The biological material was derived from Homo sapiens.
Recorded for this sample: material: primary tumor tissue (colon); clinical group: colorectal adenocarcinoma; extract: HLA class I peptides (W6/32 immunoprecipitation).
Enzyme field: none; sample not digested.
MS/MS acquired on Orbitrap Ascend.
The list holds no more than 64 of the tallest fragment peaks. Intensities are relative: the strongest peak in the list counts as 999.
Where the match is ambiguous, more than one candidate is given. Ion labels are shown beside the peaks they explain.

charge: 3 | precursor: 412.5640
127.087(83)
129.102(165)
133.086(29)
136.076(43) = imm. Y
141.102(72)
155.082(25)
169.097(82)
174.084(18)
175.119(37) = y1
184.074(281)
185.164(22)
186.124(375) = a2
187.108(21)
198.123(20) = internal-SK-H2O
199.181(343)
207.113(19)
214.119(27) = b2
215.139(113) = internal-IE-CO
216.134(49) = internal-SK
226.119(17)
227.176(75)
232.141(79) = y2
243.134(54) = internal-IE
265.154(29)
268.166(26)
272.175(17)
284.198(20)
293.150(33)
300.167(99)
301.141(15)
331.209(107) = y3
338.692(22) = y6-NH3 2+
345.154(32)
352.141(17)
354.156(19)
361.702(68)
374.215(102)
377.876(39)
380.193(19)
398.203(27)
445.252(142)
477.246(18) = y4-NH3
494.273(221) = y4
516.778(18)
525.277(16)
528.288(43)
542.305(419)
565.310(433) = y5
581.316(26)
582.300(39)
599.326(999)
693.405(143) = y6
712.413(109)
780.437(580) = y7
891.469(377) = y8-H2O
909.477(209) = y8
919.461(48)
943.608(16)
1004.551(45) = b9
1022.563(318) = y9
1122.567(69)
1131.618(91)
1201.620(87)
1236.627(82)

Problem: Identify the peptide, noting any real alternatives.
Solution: NVIESKAYVGR, high, 99%

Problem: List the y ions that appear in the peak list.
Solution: y1, y2, y3, y4, y5, y6, y7, y8 and y9.

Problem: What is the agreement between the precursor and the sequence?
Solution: m/z calculated: 412.5629. Resulting error: +2.6 ppm.

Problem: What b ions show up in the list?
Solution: b2 and b9.

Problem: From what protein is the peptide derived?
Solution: Dynactin subunit 6 (DCTN6, O00399), residues 105 to 115.